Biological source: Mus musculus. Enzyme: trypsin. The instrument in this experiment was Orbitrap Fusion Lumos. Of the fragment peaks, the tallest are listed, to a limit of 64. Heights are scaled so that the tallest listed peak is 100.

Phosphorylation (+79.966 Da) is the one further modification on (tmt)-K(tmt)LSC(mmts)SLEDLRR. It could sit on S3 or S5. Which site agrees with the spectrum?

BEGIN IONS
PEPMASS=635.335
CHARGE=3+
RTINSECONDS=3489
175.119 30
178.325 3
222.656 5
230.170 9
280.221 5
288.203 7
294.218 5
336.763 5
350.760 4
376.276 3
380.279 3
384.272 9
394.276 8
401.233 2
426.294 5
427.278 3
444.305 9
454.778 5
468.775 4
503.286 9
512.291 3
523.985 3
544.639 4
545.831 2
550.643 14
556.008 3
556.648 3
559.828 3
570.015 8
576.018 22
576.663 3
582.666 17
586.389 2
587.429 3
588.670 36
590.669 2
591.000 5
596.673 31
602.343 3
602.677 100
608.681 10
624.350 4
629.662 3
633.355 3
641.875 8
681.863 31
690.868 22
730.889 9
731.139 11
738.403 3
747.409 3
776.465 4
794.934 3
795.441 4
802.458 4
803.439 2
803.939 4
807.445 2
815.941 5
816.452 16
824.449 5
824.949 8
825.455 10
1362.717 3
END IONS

The modification resides on S5; written in full, (tmt)-K(tmt)LSC(mmts)S(ph)LEDLRR. Checked against b3²⁺ at 394.276 and b4²⁺ at 468.775: S5 fits, no fit for S3.

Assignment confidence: 98%
Fragment ions: 175.119 y1, 444.305 y3, 222.656 y3²⁺, 401.233 y6²⁺, 587.429 b1, 294.218 b1²⁺, 350.760 b2²⁺, 394.276 b3²⁺, 468.775 b4²⁺, 426.294 y3-H2O, 427.278 y3-NH3, 503.286 b5-H3PO4²⁺, 559.828 b6-H3PO4²⁺, 624.350 b7-H3PO4²⁺, 1362.717 b8-H3PO4, 681.863 b8-H3PO4²⁺, 738.403 b9-H3PO4²⁺, 816.452 b10-H3PO4²⁺, 602.677 precursor-H3PO4³⁺, 629.662 precursor-NH3³⁺, 230.170 intact tag